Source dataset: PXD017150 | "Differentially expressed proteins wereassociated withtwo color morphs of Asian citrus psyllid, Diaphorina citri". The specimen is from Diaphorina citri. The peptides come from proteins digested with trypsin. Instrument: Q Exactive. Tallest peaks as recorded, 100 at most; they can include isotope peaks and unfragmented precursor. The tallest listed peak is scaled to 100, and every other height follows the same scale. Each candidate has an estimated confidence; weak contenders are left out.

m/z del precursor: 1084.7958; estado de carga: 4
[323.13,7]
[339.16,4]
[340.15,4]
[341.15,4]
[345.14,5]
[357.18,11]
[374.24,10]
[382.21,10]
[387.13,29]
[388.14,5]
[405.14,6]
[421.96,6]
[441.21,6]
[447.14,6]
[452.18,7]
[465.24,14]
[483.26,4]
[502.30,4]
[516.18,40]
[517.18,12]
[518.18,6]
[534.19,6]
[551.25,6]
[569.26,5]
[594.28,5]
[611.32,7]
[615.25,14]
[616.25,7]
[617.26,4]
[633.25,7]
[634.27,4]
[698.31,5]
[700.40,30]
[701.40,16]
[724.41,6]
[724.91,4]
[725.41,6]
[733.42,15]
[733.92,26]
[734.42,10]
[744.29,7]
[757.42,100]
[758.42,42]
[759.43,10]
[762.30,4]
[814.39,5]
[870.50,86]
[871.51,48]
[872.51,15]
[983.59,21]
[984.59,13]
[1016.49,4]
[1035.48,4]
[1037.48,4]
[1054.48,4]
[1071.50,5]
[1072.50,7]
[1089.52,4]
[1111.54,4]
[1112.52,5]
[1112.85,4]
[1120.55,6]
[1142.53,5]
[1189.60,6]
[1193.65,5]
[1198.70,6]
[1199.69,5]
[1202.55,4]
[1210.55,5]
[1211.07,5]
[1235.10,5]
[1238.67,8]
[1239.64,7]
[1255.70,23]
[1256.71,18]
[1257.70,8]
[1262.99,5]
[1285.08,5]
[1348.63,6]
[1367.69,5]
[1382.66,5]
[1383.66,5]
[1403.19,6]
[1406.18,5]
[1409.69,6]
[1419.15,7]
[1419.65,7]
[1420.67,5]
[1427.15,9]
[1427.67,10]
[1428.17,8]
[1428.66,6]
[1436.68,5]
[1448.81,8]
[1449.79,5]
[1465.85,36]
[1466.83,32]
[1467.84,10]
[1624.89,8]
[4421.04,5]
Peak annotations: 341.15 (b3-CH4SO); 345.14 (int ETN); 357.18 (int QEV); 374.24 (y3); 382.21 (int PLGN); 387.13 (b3-H2O); 388.14 (b3-H2O 13C); 405.14 (b3); 483.26 (int PLGNT); 502.30 (y4); 516.18 (b4-H2O); 517.18 (b4-H2O 13C); 518.18 (b4-H2O 13C2); 534.19 (b4); 569.26 (b5-CH4SO); 615.25 (b5-H2O); 616.25 (b5-H2O 13C); 633.25 (b5); 700.40 (y6); 701.40 (y6 13C); 724.41 (y14-H2O²⁺); 724.91 (y14-H2O²⁺ 13C); 725.41 (y14-H2O²⁺ 13C2); 733.42 (y14²⁺); 733.92 (y14²⁺ 13C); 734.42 (y14²⁺ 13C2); 744.29 (b6-H2O); 757.42 (y7); 758.42 (y7 13C); 759.43 (y7 13C2); 762.30 (b6); 870.50 (y8); 871.51 (y8 13C); 872.51 (y8 13C2); 983.59 (y9); 984.59 (y9 13C); 1198.70 (y11); 1199.69 (y11 13C); 1210.55 (b21-H2O²⁺); 1211.07 (b21-NH3²⁺); 1238.67 (y12-NH3); 1255.70 (y12); 1256.71 (y12 13C); 1257.70 (y12 13C2); 1348.63 (b23-NH3²⁺); 1427.15 (b25-H2O²⁺); 1427.67 (b25-H2O²⁺ 13C); 1428.17 (b25-H2O²⁺ 13C2); 1448.81 (y14-NH3); 1465.85 (y14)
What it could be:
- EM[Oxidation]QEVETNLQEVVFDHLHATAFQGTPLGNTILGPTQNIK: 90%
Modified residues: oxidation on M2 | Calculated mass: 4335.1482 Da | Mass error: +1.4 ppm | Bonds covered: 13 of 38 | Neutral mass: 4335.154 Da | Stretches of unproven order: E1-Q3, T7-T25, P26-L27, N29-T30, P34-T35, N37-K39